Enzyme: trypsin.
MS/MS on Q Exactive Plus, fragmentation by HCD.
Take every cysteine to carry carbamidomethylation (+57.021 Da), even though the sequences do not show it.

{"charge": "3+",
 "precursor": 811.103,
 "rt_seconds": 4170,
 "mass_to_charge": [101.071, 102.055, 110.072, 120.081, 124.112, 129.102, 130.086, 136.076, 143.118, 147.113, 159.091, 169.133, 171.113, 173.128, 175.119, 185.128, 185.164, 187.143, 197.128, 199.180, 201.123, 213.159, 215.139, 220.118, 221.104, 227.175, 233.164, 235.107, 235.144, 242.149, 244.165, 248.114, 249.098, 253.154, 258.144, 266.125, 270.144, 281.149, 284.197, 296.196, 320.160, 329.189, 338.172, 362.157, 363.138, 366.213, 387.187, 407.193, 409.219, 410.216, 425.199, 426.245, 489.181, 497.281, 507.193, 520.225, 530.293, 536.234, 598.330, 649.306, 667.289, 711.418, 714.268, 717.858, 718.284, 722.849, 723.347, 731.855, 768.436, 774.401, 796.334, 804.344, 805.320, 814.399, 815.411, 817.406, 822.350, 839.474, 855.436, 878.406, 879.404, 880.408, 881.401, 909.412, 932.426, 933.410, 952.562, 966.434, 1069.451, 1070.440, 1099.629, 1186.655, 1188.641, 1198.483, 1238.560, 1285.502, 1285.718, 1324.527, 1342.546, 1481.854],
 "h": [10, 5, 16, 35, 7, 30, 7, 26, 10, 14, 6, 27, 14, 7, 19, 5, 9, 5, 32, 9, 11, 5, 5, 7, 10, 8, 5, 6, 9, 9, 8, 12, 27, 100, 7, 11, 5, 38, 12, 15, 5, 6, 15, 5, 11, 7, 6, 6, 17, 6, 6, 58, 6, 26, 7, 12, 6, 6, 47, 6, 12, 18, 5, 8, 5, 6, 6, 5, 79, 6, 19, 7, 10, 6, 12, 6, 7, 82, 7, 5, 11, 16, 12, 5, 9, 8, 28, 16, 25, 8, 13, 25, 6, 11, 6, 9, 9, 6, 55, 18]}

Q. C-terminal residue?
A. It is arginine (R).

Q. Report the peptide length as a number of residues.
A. Length: 24 residues.

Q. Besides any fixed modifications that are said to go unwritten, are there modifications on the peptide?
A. No.

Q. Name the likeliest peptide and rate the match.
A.
1. QHNSGPNSKPVVSFIAGLTAPPGR (secure, 99%)

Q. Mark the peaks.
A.
- 175.12: y(1)
- 329.19: y(3)
- 426.25: y(4)
- 497.28: y(5)
- 598.33: y(6)
- 711.42: y(7)
- 768.44: y(8)
- 839.47: y(9)
- 952.56: y(10)
- 1099.63: y(11)
- 1186.66: y(12)
- 1285.72: y(13)
- 1481.85: y(15)
- 266.13: b(2)
- 822.35: b(8)
- 409.22: y(4)-NH3
- 248.11: b(2)-H2O
- 249.10: b(2)-NH3
- 362.16: b(3)-H2O
- 363.14: b(3)-NH3
- 507.19: b(5)-NH3
- 718.28: b(7)-NH3
- 804.34: b(8)-H2O
- 805.32: b(8)-NH3
- 932.43: b(9)-H2O
- 933.41: b(9)-NH3
- 731.86: b(14)-NH3^2+
- 101.07: a(1)
- 143.12: int(GL-CO)
- 169.13: int(PV-CO)
- 171.11: int(GL)
- 185.13: int(IA)
- 187.14: int(LT-CO)
- 197.13: int(PV)
- 215.14: int(LT)
- 235.11: int(SF)
- 242.15: int(IAG)
- 270.14: int(TAP)
- 296.20: int(PVV)
- 110.07: imm. H
- 120.08: imm. F

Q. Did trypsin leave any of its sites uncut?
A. Zero missed sites.

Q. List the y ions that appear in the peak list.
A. y1, y3, y4, y5, y6, y7, y8, y9, y10, y11, y12, y13 and y15.

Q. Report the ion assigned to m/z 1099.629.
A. m/z: 1099.629 | Ion: y(11) | Description: the last 11 residues (FIAGLTAPPGR), charge 1+